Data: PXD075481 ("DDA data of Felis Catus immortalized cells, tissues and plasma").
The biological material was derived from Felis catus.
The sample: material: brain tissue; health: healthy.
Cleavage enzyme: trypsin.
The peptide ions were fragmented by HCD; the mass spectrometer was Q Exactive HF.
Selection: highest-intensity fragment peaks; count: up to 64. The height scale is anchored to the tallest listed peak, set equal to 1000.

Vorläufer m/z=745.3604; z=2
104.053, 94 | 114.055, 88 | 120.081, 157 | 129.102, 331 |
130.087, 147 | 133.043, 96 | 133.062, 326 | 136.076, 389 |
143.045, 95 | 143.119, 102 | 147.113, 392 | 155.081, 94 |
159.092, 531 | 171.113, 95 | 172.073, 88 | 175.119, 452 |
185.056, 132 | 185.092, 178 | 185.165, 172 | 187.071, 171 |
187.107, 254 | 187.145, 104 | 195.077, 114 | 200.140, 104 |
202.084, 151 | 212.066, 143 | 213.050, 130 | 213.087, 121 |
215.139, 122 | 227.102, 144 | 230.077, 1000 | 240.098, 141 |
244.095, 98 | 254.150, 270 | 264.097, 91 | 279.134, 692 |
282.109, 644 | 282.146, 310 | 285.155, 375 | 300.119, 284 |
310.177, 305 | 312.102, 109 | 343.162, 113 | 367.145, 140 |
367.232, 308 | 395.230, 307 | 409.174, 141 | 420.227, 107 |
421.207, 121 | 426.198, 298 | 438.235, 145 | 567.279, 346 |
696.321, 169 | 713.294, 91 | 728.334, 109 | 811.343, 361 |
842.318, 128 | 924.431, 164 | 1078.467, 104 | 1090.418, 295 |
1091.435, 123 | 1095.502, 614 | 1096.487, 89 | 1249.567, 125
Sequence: [Gln->pyro-Glu]-QAVIGNLDEEQYK
Confidence: 99%
Alternatives: none
Mods: cyclisation to pyroglutamate on the N-terminus | Chemical formula: C65H100N16O24 | Protein: SBF1/SBF2 domain-containing protein (KIAA0513, A0ABI7WIA7) | Location: 387-399 | Organism: Felis catus | Observed mass: 1488.706 Da
Peak assignments: 1095.50 is y_9, 147.11 is y_1, 136.08 is imm Y, 285.16 is internal IGN, 811.34 is y_6, 567.28 is y_4, 129.10 is y_1-H2O, 282.15 is b_3, 367.23 is a_4, 395.23 is b_4, 310.18 is y_2, 254.15 is a_3, 696.32 is y_5, 924.43 is y_7, 130.09 is y_1-NH3, 438.24 is y_3, 421.21 is y_3-NH3, 343.16 is internal NLD, 420.23 is y_3-H2O, 1078.47 is y_9-NH3, 155.08 is a_2